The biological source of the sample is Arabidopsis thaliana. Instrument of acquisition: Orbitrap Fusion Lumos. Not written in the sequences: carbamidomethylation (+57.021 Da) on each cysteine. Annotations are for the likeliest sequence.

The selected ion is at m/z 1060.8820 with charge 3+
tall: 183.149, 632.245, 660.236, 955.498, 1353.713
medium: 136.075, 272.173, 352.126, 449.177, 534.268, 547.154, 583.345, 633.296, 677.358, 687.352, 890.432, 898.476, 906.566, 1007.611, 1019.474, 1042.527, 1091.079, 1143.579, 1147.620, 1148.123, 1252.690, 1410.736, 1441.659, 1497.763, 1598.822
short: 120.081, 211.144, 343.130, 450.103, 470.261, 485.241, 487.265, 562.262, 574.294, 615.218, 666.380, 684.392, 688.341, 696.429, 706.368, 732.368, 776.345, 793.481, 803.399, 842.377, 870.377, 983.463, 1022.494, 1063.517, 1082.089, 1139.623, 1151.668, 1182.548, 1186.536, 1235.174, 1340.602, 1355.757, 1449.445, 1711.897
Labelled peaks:
* 183.149 = int PI-28
* 955.498 = y10
* 1353.713 = y14
* 660.236 = b6-17
* 1042.527 = y11
* 1143.579 = y12
* 1148.123 = y24^2+ M+1
* 1252.690 = y26^2+
* 1497.763 = y16
* 677.358 = y14^2+
* 1410.736 = y15
* 898.476 = y9
* 272.173 = y2
* 1091.079 = y23^2+
* 547.154 = b5-17
* 1598.822 = y17
* 583.345 = int PTTGLI
* 1147.620 = y24^2+
* 450.103 = b4-17
* 870.377 = b8-17
* 470.261 = int PTTGL
* 211.144 = int PI
* 487.265 = y5
* 1711.897 = y18
* 983.463 = b9-17
* 574.294 = y6
* 688.341 = y7
Hits:
1. QNS[Phospho]GPIPILPTTGLITSGPITSGPLNSSGAPR (confidence 0.99)
PTMs: phosphorylation on S3 | Explained intensity: 53% | Backbone bonds with an ion: 16 of 31 | Neutral mass: 3179.624 Da